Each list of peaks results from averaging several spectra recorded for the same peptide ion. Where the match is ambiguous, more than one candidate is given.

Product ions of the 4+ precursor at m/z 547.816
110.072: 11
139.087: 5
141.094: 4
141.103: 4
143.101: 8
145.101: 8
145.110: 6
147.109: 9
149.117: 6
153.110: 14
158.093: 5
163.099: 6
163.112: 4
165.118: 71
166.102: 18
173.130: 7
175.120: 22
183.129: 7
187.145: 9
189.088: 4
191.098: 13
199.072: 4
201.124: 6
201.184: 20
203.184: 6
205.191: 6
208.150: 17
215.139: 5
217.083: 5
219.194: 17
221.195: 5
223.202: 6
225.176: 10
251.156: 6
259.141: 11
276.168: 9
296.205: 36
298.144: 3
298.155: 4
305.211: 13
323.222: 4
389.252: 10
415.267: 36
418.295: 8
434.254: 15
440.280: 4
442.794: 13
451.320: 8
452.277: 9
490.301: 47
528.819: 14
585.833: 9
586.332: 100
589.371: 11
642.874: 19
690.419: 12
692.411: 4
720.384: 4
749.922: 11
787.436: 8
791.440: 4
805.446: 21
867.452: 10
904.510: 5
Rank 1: (+304.21)-FK(+304.21)GDDIVDTVTLTR (very strong)
Calculated mass: 2187.2361 Da; Backbone bonds with an ion: 12 of 13; Protein match: Elongation factor P-like protein (yeiP, P0A6N8); Order taken from the database: G3-D4
Peaks accounted for:
* 158.09 = y1-NH3
* 173.13 = internal-TV-CO
* 175.12 = y1
* 187.15 = internal-TL-CO
* 189.09 = internal-DT-CO
* 199.07 = internal-DT-H2O
* 201.12 = internal-TV
* 215.14 = internal-TL
* 217.08 = internal-DT
* 259.14 = y2-NH3
* 276.17 = y2
* 305.21 = cleaved tag
* 389.25 = y3
* 442.79 = b2²⁺
* 452.28 = b1
* 490.30 = y4
* 528.82 = b4²⁺
* 586.33 = b5²⁺
* 589.37 = y5
* 642.87 = b6²⁺
* 690.42 = y6
* 692.41 = b7²⁺
* 720.38 = internal-K(+304.21)GDD
* 749.92 = b8²⁺
* 787.44 = y7-H2O
* 791.44 = b9-H2O²⁺
* 805.45 = y7
* 904.51 = y8

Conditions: The specimen is from Escherichia coli. Method used for fragmentation: HCD.